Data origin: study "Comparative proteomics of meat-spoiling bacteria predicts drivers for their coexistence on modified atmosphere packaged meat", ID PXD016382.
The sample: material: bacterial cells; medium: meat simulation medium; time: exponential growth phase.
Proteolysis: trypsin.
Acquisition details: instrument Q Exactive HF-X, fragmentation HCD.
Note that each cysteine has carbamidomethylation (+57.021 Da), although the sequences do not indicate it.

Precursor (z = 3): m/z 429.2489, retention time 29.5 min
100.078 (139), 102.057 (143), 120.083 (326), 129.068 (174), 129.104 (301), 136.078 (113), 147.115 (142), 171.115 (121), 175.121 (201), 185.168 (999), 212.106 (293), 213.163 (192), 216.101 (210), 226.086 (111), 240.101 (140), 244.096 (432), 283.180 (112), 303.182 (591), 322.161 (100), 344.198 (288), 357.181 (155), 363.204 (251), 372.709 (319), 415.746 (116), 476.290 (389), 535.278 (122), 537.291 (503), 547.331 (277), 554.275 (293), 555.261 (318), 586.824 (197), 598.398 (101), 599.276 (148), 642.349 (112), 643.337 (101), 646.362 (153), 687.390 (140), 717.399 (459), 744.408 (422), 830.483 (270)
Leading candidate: LVNELAQENKK [very strong, 99%]
Modifications: none
Precursor error: +16.4 ppm
Backbone bonds with an ion: 6 of 10
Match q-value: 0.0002
Protein's organism: Brochothrix thermosphacta
Marked peaks: a2 185.168, y9(2+) 537.291, y6 717.399, y1-H2O 129.104, y7 830.483, y10(2+) 586.824, b2 213.163, internal-NEL 357.181, y5 646.362, imm(E) 102.057, y1 147.115, y7(2+) 415.746